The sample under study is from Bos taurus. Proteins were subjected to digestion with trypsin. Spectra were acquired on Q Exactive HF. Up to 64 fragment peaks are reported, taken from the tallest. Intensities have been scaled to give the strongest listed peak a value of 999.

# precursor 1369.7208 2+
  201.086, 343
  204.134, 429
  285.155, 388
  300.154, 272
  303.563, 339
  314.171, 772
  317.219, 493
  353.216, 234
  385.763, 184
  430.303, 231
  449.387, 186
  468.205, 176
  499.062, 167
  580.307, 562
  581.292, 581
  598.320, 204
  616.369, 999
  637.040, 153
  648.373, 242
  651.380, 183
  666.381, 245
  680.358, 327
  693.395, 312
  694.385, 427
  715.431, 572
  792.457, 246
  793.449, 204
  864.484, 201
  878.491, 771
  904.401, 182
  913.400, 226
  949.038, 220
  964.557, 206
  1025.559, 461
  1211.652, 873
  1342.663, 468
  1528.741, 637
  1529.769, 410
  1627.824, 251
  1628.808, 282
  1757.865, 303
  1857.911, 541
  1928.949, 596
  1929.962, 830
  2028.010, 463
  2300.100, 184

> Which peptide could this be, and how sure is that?
EALLNGLVATEVWMWFYVGEIIGK
Match confidence: secure, 99%

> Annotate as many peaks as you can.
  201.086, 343 b2+
  204.134, 429 y2+
  285.155, 388 int. LNG
  300.154, 272 int. GEI
  303.563, 339 none
  314.171, 772 b3+
  317.219, 493 y3+
  353.216, 234 none
  385.763, 184 none
  430.303, 231 y4+
  449.387, 186 none
  468.205, 176 none
  499.062, 167 none
  580.307, 562 b6-H2O+
  581.292, 581 b6-NH3+
  598.320, 204 b6+
  616.369, 999 y6+
  637.040, 153 none
  648.373, 242 none
  651.380, 183 none
  666.381, 245 none
  680.358, 327 none
  693.395, 312 b7-H2O+
  694.385, 427 b7-NH3+
  715.431, 572 y7+
  792.457, 246 b8-H2O+
  793.449, 204 b8-NH3+
  864.484, 201 b9-NH3+
  878.491, 771 y8+
  904.401, 182 none
  913.400, 226 none
  949.038, 220 none
  964.557, 206 b10-H2O+
  1025.559, 461 y9+
  1211.652, 873 y10+
  1342.663, 468 y11+
  1528.741, 637 y12+
  1529.769, 410 none
  1627.824, 251 y13+
  1628.808, 282 none
  1757.865, 303 none
  1857.911, 541 y15+
  1928.949, 596 y16+
  1929.962, 830 y16+ isotope
  2028.010, 463 y17+
  2300.100, 184 none

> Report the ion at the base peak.
The ion y6+ accounts for m/z 616.369: the last 6 residues (GEIIGK), charge 1+.